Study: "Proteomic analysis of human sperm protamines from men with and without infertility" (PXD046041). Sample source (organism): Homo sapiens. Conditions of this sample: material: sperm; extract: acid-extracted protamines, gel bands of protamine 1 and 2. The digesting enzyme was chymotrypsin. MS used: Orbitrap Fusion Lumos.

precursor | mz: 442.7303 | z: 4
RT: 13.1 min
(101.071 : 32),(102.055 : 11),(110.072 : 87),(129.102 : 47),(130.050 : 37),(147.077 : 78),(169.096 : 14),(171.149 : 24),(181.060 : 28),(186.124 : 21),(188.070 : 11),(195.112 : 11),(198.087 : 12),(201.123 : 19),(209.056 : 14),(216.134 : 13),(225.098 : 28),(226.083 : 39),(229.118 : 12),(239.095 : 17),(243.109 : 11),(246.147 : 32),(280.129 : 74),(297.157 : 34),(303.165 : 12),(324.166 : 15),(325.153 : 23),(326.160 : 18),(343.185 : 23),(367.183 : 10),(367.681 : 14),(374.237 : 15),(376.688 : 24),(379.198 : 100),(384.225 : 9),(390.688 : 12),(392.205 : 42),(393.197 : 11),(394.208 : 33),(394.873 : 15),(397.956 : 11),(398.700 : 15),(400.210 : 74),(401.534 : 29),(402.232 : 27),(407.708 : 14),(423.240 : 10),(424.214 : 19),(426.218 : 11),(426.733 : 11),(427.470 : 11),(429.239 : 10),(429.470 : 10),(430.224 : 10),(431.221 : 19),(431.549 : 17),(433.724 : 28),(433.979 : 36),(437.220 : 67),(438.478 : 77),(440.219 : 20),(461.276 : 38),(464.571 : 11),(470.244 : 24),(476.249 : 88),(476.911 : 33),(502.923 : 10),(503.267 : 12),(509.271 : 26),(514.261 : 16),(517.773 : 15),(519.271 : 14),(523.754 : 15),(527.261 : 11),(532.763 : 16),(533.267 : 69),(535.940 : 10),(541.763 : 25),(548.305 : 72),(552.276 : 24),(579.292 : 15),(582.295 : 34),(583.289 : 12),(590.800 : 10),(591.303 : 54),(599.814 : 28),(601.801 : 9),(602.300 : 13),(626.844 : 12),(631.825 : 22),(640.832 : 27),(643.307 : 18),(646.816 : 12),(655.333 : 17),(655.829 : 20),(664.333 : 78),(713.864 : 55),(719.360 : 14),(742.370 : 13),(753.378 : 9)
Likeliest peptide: QNVVEVREEHSSKVQ, secure, 99%
Modified residues: none | Elemental formula: C73H122N24O27 | Calculated monoisotopic mass: 1766.8911 Da | Share of listed intensity explained: 52% | Cleavages seen: 12 of 14 | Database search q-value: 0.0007 | From protein: Semenogelin-1 (SEMG1, P04279) | Position in protein: 221-235 | Species: Homo sapiens | Order not shown by the fragments: Q1-N2, R7-E8
Assignments:
- 101.071: a_1
- 102.055: imm(E)
- 110.072: imm(H)
- 130.050: y_1-NH3
- 147.077: y_1
- 216.134: internal SK
- 225.098: b_2-H2O
- 226.083: b_2-NH3
- 229.118: y_2-NH3
- 243.109: b_2
- 246.147: y_2
- 303.165: internal SSK
- 324.166: b_3-H2O
- 325.153: b_3-NH3
- 343.185: y_6^2
- 367.183: y_9^3
- 374.237: y_3
- 398.700: y_7-H2O^2
- 400.210: y_10^3
- 402.232: internal SSKV
- 407.708: y_7^2
- 423.240: b_4-H2O
- 424.214: b_4-NH3
- 438.478: precursor-NH3^4
- 461.276: y_4
- 476.249: y_12^3
- 509.271: y_13^3
- 514.261: internal EVRE
- 533.267: b_9-H2O^2
- 541.763: y_9-NH3^2
- 548.305: y_5
- 552.276: b_5-H2O
- 590.800: y_10-H2O^2
- 591.303: y_10-NH3^2
- 599.814: y_10^2
- 601.801: b_10-H2O^2
- 602.300: b_10-NH3^2
- 655.333: y_11-H2O^2
- 655.829: y_11-NH3^2
- 664.333: y_11^2
- 713.864: y_12^2
- 753.378: b_13-NH3^2